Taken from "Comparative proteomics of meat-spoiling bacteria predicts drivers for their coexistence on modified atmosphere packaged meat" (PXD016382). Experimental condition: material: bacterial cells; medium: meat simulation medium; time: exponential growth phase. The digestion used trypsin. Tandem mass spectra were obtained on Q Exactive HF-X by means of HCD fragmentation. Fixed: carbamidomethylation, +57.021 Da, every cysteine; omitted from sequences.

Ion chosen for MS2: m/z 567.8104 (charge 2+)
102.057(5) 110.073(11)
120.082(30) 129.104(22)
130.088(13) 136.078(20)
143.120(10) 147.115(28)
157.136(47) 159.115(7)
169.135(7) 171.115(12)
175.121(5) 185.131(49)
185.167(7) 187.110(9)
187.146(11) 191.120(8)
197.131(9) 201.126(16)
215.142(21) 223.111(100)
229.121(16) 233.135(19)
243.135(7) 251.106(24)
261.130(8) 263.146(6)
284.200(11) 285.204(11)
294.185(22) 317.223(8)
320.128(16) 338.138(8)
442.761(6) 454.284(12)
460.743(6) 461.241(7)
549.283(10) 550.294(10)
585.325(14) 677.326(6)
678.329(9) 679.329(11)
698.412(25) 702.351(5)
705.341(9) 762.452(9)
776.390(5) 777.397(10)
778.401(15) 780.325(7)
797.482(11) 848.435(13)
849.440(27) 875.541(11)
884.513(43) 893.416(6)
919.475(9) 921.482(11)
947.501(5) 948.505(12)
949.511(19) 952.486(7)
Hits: {"SYSVLMHGLK": 0.99}
Calculated monoisotopic mass: 1133.5903 Da; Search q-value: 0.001; Peptide ends: one end was not made by the enzyme; Order not shown by the fragments: S1-Y2, G8-L9
Peak identities: 223.111 = a2+; 884.513 = y8+; 147.115 = y1+; 698.412 = y6+; 251.106 = b2+; 129.104 = y1-H2O+; 136.078 = imm Y; 320.128 = b3-H2O+; 585.325 = y5+; 130.088 = y1-NH3+; 454.284 = y4+; 110.073 = imm H; 797.482 = y7+; 550.294 = b5+; 317.223 = y3+; 338.138 = b3+; 442.761 = y8++